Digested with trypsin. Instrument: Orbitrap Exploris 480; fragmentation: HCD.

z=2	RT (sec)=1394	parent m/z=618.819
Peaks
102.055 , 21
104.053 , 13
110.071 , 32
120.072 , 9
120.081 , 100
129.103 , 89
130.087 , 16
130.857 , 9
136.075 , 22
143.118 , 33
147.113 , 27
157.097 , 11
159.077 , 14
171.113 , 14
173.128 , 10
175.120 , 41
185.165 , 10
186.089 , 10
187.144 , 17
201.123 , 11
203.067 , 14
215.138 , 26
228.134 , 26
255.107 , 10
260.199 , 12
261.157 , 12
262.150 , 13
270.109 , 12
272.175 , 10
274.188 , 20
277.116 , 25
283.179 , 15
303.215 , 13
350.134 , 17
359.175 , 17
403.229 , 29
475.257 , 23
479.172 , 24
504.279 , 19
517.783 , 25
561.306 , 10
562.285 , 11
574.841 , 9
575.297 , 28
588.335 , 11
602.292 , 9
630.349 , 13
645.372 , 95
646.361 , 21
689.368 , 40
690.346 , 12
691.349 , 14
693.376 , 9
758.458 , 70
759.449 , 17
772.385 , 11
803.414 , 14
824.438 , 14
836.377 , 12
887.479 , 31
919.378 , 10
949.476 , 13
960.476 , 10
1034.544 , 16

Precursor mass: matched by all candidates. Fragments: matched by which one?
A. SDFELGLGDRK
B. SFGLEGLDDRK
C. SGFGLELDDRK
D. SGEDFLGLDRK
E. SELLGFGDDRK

Answer: A

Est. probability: 99%
Peak annotations:
| m/z | ion |
|---|---|
| 102.055 | imm E |
| 120.081 | imm F |
| 129.103 | y1-H2O |
| 130.087 | y1-NH3 |
| 147.113 | y1 |
| 203.067 | b2 |
| 228.134 | int. GLG |
| 303.215 | y2 |
| 350.134 | b3 |
| 475.257 | y4 |
| 479.172 | b4 |
| 517.783 | y9²⁺ |
| 575.297 | y10²⁺ |
| 588.335 | y5 |
| 645.372 | y6 |
| 758.458 | y7 |
| 887.479 | y8 |
| 1034.544 | y9 |